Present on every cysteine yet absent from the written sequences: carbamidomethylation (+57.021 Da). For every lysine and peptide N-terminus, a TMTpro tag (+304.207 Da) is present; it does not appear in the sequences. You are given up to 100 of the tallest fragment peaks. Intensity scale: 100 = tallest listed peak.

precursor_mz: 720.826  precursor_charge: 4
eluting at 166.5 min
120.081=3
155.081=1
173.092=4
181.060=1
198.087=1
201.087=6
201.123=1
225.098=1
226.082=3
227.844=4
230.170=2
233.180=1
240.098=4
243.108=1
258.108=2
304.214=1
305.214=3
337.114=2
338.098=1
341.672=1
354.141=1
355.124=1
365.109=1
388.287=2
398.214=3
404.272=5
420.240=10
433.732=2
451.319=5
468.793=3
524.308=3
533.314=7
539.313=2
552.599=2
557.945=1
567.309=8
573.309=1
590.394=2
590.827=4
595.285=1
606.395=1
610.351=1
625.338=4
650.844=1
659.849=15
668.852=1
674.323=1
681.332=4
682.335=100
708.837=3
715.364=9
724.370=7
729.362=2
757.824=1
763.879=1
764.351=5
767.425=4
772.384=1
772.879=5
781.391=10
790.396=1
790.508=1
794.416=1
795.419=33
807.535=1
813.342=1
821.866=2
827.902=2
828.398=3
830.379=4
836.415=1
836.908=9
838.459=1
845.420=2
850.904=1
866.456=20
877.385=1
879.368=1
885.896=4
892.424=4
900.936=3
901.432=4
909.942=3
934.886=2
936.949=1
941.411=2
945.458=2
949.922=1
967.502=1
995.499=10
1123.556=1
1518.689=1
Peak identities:
120.081 → immonium F
173.092 → int(AE-CO)
201.087 → int(AE)
201.123 → int(SL)
240.098 → int(EQ-H2O)
243.108 → int(QN)
258.108 → int(EQ)
304.214 → y2(2+)
305.214 → cleaved tag
404.272 → y4(2+)
420.240 → b1
451.319 → y1
468.793 → y5(2+)
524.308 → y6-H2O(2+)
533.314 → y6(2+)
539.313 → a2
567.309 → b2
590.394 → y2-NH3
590.827 → y7(2+)
625.338 → y8-H3PO4(2+)
674.323 → y8(2+)
682.335 → b3
708.837 → y9-H3PO4(2+)
757.824 → y9(2+)
767.425 → a4
790.508 → y4-NH3
795.419 → b4
807.535 → y4
813.342 → y10-H2O(2+)
830.379 → y11-H3PO4(2+)
838.459 → a5
866.456 → b5
879.368 → y11(2+)
934.886 → y12-NH3(2+)
967.502 → a6
995.499 → b6
1123.556 → b7
What it could be:
- DFDIAEQNES[Phospho]S[Phospho]DEESLRK (prob. 99%)
Monoisotopic mass: 2879.2760 Da
Intensity explained: 64%
Species: Homo sapiens
Precursor neutral mass: 2879.275 Da
Order not shown by the fragments: N8-E9, S15-L16

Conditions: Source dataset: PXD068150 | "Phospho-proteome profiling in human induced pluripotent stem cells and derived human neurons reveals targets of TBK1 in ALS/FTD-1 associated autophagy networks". The origin of the sample is Homo sapiens. Experimental condition: method: TMTpro 18-plex, Orbitrap HCD MS2. Protease: trypsin. Fragmentation was done with HCD.